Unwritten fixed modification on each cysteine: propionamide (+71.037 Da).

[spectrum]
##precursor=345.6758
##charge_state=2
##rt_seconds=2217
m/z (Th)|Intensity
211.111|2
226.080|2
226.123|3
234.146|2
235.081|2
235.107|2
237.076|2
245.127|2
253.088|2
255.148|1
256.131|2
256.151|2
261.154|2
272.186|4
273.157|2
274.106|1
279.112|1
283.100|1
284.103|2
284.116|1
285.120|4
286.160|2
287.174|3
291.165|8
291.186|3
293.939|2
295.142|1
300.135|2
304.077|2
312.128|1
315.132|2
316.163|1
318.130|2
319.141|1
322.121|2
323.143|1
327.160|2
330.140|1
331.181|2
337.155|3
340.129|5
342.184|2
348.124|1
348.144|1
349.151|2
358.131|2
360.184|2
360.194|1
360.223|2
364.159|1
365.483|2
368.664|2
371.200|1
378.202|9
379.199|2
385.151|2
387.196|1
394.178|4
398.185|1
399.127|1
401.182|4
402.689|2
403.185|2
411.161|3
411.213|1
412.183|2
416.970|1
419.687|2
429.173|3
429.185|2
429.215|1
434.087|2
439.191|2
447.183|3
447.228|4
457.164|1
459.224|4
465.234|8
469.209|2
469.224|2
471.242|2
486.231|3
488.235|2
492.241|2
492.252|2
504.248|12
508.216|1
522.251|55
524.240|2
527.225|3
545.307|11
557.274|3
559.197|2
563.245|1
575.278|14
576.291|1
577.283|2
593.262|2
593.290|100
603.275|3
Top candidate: PAGSSGSK (99%)
PTMs: none | Molecular formula: C27H47N9O12 | Calculated mass: 689.3344 Da | Explained intensity: 56% | Backbone bonds with an ion: 6 of 7 | From protein: Neurochondrin (NCDN, Q9UBB6) | Location: 298-305 | Taxon: Homo sapiens | Neutral mass: 689.337 Da | Peptide ends: one end was not made by the enzyme | Residues the ladder does not order: S7-K8
Marked peaks: b3 = 226.123, y2 = 234.146, y3-18 = 273.157, y3 = 291.165, b4-18 = 295.142, prec-17(2+) = 337.155, y4-18 = 360.184, y4 = 378.202, b6-18 = 439.191, y5-18 = 447.228, y5 = 465.234, y6-18 = 504.248, y6 = 522.251, y7-18 = 575.278, y7 = 593.290

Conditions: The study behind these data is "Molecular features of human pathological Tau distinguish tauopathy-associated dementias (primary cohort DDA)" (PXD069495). Origin (species): Homo sapiens. The sample: material: cerebral cortex; clinical group: Alzheimer disease; extract: sarkosyl-insoluble fraction. Enzyme used for proteolysis: trypsin. Source instrument: timsTOF Pro.